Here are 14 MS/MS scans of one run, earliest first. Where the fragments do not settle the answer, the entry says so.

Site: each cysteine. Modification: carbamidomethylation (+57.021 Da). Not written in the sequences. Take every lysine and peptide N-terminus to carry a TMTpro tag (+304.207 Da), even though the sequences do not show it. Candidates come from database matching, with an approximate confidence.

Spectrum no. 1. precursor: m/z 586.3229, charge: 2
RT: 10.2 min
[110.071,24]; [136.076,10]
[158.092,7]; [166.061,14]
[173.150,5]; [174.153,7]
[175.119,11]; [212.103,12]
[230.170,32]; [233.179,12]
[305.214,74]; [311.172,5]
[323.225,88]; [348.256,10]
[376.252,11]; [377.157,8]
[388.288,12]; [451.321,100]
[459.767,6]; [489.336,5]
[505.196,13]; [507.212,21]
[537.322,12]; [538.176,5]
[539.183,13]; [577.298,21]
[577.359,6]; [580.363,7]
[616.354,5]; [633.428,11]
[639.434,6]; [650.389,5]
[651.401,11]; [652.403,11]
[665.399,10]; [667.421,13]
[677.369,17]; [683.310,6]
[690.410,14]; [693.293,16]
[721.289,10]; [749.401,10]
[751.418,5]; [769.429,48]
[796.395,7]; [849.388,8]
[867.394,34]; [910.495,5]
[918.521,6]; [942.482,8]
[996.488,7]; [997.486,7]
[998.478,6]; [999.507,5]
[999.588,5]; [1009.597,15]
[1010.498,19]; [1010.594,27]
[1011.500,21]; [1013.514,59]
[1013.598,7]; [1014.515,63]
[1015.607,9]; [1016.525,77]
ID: AISGGYGSR (medium, 75%)
Assigned peaks: imm. Y (136.08); y1-17 (158.09); y1 (175.12); tag ion (305.21); a1 (348.26); b1 (376.25); b2 (489.34); y7 (683.31); b5 (690.41); y8 (796.40); b7 (910.50)

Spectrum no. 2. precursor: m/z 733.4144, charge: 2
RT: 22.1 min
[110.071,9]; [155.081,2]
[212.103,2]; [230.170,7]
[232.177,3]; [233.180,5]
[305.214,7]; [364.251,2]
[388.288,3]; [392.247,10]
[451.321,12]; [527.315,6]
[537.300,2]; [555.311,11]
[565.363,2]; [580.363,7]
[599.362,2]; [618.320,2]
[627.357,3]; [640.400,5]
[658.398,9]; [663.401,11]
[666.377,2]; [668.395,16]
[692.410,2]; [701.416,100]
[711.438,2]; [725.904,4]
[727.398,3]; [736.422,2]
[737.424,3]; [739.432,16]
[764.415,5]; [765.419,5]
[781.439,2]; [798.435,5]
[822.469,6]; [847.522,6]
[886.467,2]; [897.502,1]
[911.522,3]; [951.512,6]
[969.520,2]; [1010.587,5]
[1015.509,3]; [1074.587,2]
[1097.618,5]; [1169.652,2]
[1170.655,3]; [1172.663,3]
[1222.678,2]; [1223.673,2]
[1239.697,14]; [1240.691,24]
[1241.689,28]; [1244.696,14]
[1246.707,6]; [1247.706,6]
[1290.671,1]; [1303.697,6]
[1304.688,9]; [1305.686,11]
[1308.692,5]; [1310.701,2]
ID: SYLAM[Oxidation]EK (high, 99%)
Assigned peaks: tag ion (305.21); a1 (364.25); b1 (392.25); y1 (451.32); a2 (527.32); b2-18 (537.30); b2 (555.31); y2 (580.36); a3 (640.40); y3-64 (663.40); b3 (668.40); parent-64(2+) (701.42); a4 (711.44); y3 (727.40); b4 (739.43); y4 (798.44); b5-64 (822.47); y5-64 (847.52); b5 (886.47); y5 (911.52); b6-64 (951.51); y6-64 (1010.59); b6 (1015.51); y6 (1074.59)

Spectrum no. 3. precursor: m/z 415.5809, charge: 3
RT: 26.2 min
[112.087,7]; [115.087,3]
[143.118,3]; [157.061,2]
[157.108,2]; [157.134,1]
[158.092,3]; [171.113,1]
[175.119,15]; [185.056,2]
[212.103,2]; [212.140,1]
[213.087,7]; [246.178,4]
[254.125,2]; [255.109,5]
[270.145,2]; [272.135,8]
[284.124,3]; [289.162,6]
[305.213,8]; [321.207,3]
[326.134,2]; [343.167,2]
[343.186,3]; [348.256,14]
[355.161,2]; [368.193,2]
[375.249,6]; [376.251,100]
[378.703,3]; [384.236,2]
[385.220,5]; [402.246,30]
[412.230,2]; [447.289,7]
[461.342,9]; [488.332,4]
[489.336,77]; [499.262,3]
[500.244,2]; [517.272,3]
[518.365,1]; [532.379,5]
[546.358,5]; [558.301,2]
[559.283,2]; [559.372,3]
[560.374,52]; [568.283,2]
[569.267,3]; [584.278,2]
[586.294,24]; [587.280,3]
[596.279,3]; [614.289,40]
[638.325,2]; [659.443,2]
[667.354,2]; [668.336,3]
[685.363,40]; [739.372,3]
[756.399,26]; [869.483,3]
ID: ALAVS[Dehydrated]DLNR (fairly high, 85%)
Assigned peaks: imm. R-17 (112.09); int(AV-28) (143.12); int(S[Dehydrated]D-28) (157.06); y1-18 (157.11); y1-17 (158.09); int(AV) (171.11); y1 (175.12); int(S[Dehydrated]D) (185.06); y2-17 (272.14); int(VS[Dehydrated]D) (284.12); y2 (289.16); tag ion (305.21); y6(2+) (343.19); a1 (348.26); int(AVS[Dehydrated]D) (355.16); b1 (376.25); y7(2+) (378.70); y3-18 (384.24); y3-17 (385.22); y3 (402.25); a2 (461.34); b2 (489.34); y4-18 (499.26); y4-17 (500.24); y4 (517.27); a3 (532.38); b3 (560.37); y5-18 (568.28); y5-17 (569.27); y5 (586.29); b4 (659.44); y6-18 (667.35); y6-17 (668.34); y6 (685.36); y7-17 (739.37); y7 (756.40); y8 (869.48)

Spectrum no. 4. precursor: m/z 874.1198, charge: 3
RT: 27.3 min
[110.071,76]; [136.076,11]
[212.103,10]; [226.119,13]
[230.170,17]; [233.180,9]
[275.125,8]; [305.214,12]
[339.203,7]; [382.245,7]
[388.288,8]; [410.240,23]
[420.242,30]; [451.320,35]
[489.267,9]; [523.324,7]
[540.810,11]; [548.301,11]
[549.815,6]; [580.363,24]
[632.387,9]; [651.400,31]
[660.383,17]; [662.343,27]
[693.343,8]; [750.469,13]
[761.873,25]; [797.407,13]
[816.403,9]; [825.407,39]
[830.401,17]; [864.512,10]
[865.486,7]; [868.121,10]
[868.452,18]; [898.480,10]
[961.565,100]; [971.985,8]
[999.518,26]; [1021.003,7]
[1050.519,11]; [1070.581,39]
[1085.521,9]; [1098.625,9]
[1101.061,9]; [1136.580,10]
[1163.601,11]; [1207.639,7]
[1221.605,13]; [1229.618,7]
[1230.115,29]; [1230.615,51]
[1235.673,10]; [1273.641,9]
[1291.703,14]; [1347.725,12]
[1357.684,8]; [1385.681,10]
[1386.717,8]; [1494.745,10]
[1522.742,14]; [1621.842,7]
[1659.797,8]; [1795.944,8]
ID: no reliable match

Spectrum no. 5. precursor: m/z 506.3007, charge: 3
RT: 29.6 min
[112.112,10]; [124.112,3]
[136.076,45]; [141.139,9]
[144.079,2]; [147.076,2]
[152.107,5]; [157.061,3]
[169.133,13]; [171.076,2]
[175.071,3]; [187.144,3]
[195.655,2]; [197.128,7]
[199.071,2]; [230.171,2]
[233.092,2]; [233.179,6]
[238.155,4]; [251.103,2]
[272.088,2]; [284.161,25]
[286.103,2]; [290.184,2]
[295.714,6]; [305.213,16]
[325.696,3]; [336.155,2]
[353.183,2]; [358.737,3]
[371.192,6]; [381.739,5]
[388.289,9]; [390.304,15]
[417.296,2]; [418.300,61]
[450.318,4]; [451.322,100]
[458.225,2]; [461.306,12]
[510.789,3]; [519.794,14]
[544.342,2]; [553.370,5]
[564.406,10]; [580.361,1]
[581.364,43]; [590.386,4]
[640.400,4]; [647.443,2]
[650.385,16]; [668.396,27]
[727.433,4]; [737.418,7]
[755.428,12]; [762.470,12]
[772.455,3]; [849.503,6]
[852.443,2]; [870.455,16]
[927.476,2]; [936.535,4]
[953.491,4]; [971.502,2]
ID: IYSSDT[Dehydrated]IK (fairly high, 90%)
Assigned peaks: imm. Y (136.08); int(SS-28) (147.08); int(SS-18) (157.06); int(T[Dehydrated]I-28) (169.13); int(DT[Dehydrated]-28) (171.08); int(SS) (175.07); int(T[Dehydrated]I) (197.13); int(DT[Dehydrated]) (199.07); int(YS-18) (233.09); int(YS) (251.10); int(SDT[Dehydrated]) (286.10); tag ion (305.21); y4(2+) (381.74); a1 (390.30); b1 (418.30); y1 (451.32); a2 (553.37); y2 (564.41); b2 (581.36); a3 (640.40); y3 (647.44); b3-18 (650.39); b3 (668.40); a4 (727.43); b4-18 (737.42); b4 (755.43); y4 (762.47); y5 (849.50); b5-18 (852.44); b5 (870.46); y6 (936.54); b6 (953.49)

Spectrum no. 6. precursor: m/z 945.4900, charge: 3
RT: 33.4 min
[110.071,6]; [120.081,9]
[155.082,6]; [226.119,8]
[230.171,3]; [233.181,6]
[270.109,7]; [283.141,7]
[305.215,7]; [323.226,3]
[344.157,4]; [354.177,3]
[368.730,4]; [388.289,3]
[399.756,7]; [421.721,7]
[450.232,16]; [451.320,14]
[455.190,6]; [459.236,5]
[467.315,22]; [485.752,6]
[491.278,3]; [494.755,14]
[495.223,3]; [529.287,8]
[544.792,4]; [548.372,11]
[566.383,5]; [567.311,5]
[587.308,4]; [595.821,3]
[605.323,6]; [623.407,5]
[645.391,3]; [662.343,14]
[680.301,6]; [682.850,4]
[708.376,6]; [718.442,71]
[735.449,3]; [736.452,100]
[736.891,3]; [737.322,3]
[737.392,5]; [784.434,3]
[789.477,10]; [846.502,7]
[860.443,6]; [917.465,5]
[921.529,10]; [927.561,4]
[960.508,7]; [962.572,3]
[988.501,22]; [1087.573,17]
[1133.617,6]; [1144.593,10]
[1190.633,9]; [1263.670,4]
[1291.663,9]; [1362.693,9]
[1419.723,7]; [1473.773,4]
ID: no reliable match

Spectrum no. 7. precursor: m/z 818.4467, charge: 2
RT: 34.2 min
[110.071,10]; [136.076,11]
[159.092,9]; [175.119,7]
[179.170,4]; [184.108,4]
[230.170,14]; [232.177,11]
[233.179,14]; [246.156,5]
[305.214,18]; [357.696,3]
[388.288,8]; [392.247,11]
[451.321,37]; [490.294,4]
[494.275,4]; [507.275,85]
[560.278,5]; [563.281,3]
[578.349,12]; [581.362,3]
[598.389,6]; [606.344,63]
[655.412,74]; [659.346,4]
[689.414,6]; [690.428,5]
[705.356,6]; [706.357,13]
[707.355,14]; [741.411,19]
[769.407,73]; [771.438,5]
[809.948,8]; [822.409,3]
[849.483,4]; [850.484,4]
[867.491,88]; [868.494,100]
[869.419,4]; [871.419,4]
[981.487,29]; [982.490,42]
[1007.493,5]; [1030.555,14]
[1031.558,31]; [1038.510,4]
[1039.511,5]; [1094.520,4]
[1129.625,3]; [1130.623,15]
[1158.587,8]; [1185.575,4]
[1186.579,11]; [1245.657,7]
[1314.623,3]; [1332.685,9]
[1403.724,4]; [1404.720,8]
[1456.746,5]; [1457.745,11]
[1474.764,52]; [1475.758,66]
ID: SDVYPDGFK (high, 99%)
Assigned peaks: imm. Y (136.08); tag ion (305.21); b1 (392.25); y1 (451.32); b2 (507.28); a3 (578.35); y2-17 (581.36); y2 (598.39); b3 (606.34); y3 (655.41); a4 (741.41); b4 (769.41); y5-18 (849.48); y5 (867.49); b6 (981.49); y6 (1030.56); b7 (1038.51); b7 iso1 (1039.51); y7 (1129.63); b8 (1185.58)

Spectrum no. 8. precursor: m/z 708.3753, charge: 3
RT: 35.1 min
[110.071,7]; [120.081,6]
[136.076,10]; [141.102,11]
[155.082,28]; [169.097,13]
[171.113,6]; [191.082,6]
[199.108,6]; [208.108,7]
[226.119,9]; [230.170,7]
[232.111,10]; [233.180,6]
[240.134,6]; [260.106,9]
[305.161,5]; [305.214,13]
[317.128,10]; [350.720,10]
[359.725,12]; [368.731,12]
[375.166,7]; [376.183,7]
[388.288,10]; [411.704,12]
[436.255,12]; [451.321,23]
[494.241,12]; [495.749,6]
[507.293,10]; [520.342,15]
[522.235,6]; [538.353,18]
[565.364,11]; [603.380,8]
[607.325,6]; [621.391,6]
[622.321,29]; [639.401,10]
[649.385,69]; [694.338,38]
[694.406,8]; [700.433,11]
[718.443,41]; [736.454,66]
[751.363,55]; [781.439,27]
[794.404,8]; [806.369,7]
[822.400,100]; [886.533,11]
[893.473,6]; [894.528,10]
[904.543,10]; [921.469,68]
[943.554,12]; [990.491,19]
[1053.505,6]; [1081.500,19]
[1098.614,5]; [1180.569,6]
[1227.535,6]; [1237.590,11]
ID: no reliable match

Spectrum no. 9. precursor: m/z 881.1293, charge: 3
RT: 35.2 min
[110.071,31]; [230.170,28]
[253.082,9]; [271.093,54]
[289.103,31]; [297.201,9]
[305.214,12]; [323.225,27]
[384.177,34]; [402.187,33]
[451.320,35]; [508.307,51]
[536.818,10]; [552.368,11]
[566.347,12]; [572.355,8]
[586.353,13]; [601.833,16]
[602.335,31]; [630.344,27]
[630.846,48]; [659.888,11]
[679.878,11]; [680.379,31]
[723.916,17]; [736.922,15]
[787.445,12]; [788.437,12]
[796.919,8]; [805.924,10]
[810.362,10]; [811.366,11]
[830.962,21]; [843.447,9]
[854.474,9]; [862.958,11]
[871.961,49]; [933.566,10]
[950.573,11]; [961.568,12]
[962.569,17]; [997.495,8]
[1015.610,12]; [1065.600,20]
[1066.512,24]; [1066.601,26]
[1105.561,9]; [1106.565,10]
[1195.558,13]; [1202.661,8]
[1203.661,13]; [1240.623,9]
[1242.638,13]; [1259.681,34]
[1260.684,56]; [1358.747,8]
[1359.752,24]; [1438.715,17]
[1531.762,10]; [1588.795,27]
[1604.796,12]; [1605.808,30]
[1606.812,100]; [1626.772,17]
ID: unidentified

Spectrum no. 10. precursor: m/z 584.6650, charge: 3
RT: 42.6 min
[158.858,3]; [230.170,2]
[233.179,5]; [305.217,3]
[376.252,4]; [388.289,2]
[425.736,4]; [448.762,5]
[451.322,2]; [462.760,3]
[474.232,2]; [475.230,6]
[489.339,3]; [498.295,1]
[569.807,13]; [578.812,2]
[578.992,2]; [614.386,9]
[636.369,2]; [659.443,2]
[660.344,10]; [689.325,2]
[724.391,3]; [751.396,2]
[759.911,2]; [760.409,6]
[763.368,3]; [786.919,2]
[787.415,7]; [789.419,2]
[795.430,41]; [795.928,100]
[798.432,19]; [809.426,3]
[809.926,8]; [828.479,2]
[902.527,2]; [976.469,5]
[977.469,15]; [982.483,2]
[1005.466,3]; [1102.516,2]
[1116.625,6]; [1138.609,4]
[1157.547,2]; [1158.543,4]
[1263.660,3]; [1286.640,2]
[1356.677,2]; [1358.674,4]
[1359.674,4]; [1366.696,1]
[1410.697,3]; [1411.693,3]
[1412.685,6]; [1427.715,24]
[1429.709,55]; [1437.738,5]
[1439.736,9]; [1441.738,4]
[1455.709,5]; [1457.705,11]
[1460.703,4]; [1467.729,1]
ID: ALGLNEVDYK with a sodium ion in place of a proton (+21.982 Da); the site is not settled (low, 40%)
Assigned peaks: tag ion (305.22); b1 (376.25); y4(2+) (425.74); y1 (451.32); b2 (489.34); parent-17(3+) (578.99); y2 (614.39); b4 (659.44); y3 (751.40); b6 (902.53); b8 (1138.61); y8 (1263.66)

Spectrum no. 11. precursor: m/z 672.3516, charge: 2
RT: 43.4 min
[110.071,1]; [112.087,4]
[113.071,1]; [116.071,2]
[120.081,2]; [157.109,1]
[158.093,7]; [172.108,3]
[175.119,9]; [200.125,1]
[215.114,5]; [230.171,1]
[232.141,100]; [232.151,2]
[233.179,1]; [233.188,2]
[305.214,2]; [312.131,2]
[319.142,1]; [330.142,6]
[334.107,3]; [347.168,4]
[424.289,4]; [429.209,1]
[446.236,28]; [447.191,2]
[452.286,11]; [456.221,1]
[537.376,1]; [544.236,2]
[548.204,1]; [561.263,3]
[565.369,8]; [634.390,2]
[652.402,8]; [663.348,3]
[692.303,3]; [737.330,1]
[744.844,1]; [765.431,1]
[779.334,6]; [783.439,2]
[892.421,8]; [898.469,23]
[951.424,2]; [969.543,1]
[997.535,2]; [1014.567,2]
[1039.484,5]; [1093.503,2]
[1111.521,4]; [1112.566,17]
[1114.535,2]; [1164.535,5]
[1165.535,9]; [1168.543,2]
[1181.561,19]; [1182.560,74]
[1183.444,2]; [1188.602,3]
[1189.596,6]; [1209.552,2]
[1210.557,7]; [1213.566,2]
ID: FLSMDVDGR (high, 99%)
Assigned peaks: imm. R-17 (112.09); imm. F (120.08); y1-18 (157.11); y1-17 (158.09); y1 (175.12); y2-17 (215.11); y2 (232.14); tag ion (305.21); y3-17 (330.14); int(SMD) (334.11); y3 (347.17); a1 (424.29); y4-17 (429.21); y4 (446.24); int(LSMD) (447.19); b1 (452.29); a2 (537.38); y5-17 (544.24); y5 (561.26); b2 (565.37); b3-18 (634.39); b3 (652.40); parent-18(2+) (663.35); y6 (692.30); b4-18 (765.43); y7 (779.33); b4 (783.44); y8 (892.42); b5 (898.47); a6 (969.54); b6 (997.54); b7 (1112.57)

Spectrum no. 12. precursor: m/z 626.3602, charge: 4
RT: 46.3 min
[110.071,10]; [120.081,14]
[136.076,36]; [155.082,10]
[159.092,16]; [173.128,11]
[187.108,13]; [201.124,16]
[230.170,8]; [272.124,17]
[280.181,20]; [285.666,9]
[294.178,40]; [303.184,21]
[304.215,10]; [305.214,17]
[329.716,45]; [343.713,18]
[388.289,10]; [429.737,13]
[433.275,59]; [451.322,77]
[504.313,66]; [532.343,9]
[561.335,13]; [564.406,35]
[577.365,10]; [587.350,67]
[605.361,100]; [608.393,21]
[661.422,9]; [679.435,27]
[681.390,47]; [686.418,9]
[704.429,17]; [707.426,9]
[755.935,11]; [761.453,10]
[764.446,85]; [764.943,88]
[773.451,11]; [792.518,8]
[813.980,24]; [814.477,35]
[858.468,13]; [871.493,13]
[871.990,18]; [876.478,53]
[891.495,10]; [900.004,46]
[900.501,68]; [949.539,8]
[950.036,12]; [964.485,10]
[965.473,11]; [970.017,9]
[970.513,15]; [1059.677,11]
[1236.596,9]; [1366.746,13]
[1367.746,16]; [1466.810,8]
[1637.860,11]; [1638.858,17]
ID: QATVGDVNT[Dehydrated]DRPGLLDLK (low, 55%); else QATVGDVNTD[Dehydrated]RPGLLDLK (very low, 35%)
Assigned peaks, taking the likeliest candidate: int(PG) (155.08); int(TV-28) (173.13); int(TV) (201.12); int(VGD) (272.12); tag ion (305.21); b1 (433.28); y1 (451.32); b2 (504.31); y2 (564.41); a3 (577.37); b3-18 (587.35); b3 (605.36); y8(2+) (608.39); y3-18 (661.42); y3 (679.44); b4-18 (686.42); b4 (704.43); y10(2+) (707.43); y11-17(2+) (755.94); b5 (761.45); y11(2+) (764.45); y11(2+) iso1 (764.94); y4 (792.52); y12(2+) (813.98); y12(2+) iso1 (814.48); b6-18 (858.47); y13(2+) (871.49); y13(2+) iso1 (871.99); b6 (876.48); y14-17(2+) (891.50); y14(2+) (900.00); y14(2+) iso1 (900.50); y15(2+) (949.54); y15(2+) iso1 (950.04); b16(2+) (970.02); b16(2+) iso1 (970.51); y7 (1059.68)

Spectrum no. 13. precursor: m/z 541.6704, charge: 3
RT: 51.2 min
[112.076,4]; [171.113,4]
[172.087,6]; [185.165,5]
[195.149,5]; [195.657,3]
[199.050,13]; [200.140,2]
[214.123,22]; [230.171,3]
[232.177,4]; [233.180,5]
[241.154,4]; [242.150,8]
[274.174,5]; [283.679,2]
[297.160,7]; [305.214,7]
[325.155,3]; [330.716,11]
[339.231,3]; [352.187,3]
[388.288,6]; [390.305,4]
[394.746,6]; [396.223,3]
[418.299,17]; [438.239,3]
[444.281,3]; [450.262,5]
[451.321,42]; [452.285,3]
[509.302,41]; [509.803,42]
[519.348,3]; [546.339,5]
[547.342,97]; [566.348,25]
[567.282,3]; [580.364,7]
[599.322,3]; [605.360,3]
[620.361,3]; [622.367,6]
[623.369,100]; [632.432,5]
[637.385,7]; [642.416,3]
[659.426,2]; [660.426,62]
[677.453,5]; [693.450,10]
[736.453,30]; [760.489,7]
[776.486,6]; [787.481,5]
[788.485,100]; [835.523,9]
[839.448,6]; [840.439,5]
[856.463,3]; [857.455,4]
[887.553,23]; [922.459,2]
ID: IEIQVLGDK (high, 99%)
Assigned peaks: int(LG) (171.11); int(IQ) (242.15); y2(2+) (283.68); tag ion (305.21); a1 (390.31); b1 (418.30); y1 (451.32); a2 (519.35); b2 (547.34); y2 (566.35); y3-18 (605.36); y3 (623.37); a3 (632.43); b3-18 (642.42); b3 (660.43); y4 (736.45); a4 (760.49); b4 (788.49); y5 (835.52); b5 (887.55)

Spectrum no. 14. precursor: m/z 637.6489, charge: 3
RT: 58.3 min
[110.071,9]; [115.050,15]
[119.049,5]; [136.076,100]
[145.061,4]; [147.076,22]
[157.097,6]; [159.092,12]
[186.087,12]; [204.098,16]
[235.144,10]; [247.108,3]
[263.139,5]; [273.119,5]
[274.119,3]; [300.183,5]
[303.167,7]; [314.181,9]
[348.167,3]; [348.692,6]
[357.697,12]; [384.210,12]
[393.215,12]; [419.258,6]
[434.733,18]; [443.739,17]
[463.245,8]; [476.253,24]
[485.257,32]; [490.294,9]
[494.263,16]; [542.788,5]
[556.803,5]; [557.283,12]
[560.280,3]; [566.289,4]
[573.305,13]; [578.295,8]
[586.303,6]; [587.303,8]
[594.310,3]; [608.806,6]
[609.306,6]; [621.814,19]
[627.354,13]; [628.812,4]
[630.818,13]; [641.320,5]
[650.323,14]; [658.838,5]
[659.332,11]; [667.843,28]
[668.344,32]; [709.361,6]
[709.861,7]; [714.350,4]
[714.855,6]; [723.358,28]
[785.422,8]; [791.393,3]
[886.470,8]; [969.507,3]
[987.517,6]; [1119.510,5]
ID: NAHSATTWSGQYVGGA (high, 99%)
Assigned peaks: imm. H (110.07); int(GG) (115.05); imm. Y (136.08); int(SG) (145.06); y2 (147.08); int(VG) (157.10); imm. W (159.09); y3-18 (186.09); y3 (204.10); int(YV-28) (235.14); int(YV) (263.14); int(SGQ) (273.12); int(WS) (274.12); y4 (303.17); b3(2+) (314.18); b4-18(2+) (348.69); b4(2+) (357.70); b5-18(2+) (384.21); b5(2+) (393.22); b1 (419.26); b6-18(2+) (434.73); b6(2+) (443.74); b7-18(2+) (485.26); b2 (490.29); b7(2+) (494.26); b8-18(2+) (578.30); b8(2+) (587.30); b9-18(2+) (621.81); b3 (627.35); b9(2+) (630.82); b10-18(2+) (650.32); b10(2+) (659.33); b11-18(2+) (714.35); b11-18(2+) iso1 (714.86); b11(2+) (723.36); b5 (785.42); b6 (886.47); b7-18 (969.51); b7 (987.52)

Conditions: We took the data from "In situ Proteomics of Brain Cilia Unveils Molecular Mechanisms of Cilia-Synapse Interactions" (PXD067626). Source species: Mus musculus. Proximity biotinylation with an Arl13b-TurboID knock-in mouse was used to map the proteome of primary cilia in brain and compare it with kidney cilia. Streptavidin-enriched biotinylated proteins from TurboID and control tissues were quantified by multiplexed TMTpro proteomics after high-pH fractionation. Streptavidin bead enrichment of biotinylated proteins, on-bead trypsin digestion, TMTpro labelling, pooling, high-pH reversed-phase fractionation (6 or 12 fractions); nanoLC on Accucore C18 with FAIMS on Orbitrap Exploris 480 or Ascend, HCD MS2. Conditions of this sample: extract: streptavidin-enriched biotinylated proteins; fraction: fraction 5. The peptides result from digestion with trypsin. Fragmentation type: HCD.